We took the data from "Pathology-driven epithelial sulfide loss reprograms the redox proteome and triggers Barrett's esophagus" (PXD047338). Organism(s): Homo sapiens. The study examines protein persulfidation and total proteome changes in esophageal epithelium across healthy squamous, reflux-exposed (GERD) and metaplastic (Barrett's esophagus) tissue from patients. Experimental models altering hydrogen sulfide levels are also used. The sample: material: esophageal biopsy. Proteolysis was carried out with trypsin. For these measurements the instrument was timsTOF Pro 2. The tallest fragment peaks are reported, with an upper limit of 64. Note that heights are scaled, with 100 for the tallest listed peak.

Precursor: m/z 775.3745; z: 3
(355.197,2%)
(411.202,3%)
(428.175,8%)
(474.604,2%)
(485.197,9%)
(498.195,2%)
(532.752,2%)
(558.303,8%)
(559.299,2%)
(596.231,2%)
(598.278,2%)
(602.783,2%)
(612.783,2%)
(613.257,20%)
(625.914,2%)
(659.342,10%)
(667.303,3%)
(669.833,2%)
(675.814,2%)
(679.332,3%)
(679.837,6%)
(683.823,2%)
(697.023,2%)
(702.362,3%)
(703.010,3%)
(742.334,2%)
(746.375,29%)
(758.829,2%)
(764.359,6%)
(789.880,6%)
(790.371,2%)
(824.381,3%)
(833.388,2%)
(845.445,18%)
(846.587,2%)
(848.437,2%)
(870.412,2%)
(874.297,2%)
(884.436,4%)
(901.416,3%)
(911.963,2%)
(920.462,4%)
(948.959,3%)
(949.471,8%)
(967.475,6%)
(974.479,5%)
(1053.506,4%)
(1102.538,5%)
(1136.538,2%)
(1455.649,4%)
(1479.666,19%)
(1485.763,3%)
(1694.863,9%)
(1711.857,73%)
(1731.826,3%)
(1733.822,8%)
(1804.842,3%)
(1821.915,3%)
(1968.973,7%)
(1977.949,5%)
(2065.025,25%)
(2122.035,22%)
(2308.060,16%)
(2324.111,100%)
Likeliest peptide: DSGPAGQPEKPASQEVSTPSQAR
Reliability: 0.99
Error: -1.0 ppm
Protein match: Uncharacterized protein C6orf132 (C6orf132, Q5T0Z8)
Location: 710-732
Observed mass: 2323.102 Da
Order taken from the database: D1-S2, P4-A5, P8-E9, A12-S13, P19-R23
Fragment matches:
m/z 558.30: y5
m/z 659.34: y6
m/z 746.38: y7
m/z 845.45: y8
m/z 974.48: y9
m/z 1102.54: y10
m/z 679.33: y13^2+
m/z 1485.76: y14
m/z 1711.86: y16
m/z 920.46: y17^2+
m/z 948.96: y18^2+
m/z 2065.03: y20
m/z 2122.04: y21
m/z 428.18: b5
m/z 485.20: b6
m/z 613.26: b7
m/z 532.75: b11^2+
m/z 675.81: b14^2+
m/z 1479.67: b15
m/z 789.88: b16^2+
m/z 833.39: b17^2+
m/z 1821.92: y17-H2O
m/z 596.23: b7-NH3
m/z 602.78: b13-H2O^2+
m/z 667.30: b14-NH3^2+
m/z 824.38: b17-H2O^2+
m/z 2324.11: p
m/z 355.20: internal PEK